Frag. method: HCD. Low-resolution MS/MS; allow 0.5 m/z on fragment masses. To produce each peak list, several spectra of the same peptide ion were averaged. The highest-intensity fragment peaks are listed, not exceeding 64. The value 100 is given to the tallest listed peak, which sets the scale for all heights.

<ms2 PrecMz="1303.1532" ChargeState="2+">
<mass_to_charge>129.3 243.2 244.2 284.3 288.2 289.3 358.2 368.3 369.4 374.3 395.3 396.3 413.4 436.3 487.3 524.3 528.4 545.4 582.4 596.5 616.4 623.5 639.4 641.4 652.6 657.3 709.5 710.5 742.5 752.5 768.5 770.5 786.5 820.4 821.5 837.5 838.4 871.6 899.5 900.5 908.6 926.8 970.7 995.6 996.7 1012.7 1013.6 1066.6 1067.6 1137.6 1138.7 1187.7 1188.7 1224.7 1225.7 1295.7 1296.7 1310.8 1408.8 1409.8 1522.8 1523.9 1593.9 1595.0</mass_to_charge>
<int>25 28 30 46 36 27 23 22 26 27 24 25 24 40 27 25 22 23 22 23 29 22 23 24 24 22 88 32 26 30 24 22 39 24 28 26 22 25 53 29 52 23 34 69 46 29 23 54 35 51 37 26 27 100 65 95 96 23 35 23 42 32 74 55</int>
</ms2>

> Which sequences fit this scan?
LGLLEDEEIANLASAASAQGSEFAAK (prob. 98%)

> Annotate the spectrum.
- y13, 1224.7
- y14 M+1, 1296.7
- y14, 1295.7
- y7, 709.5
- y17, 1593.9
- y10, 995.6
- y13 M+1, 1225.7
- y17 M+1, 1595.0
- y11, 1066.6
- b8, 899.5
- y9, 908.6
- y12, 1137.6
- y10 M+1, 996.7
- b3, 284.3
- y16, 1522.8
- y4, 436.3
- y12 M+1, 1138.7
- y11 M+1, 1067.6
- y15, 1408.8
- y7 M+1, 710.5
- y16 M+1, 1523.9
- b7-H2O, 752.5
- b8 M+1, 900.5
- b9, 1012.7
- y3, 289.3
- a4, 369.4
- y8, 837.5
- a7, 742.5
- a8, 871.6
- y8-NH3, 820.4
- y6, 652.6
- b6, 641.4
- b12, 1310.8
- y14-H2O^2, 639.4
- b9 M+1, 1013.6
- y15 M+1, 1409.8
- b7, 770.5
- b6-H2O, 623.5

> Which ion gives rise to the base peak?
m/z 1224.7 corresponds to y13, i.e. the last 13 residues (SAASAQGSEFAAK), charge 1+.

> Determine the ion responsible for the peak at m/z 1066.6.
m/z 1066.6 is due to y11, that is, the last 11 residues (ASAQGSEFAAK), charge 1+.

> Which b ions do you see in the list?
b3, b6, b7, b8, b9 and b12.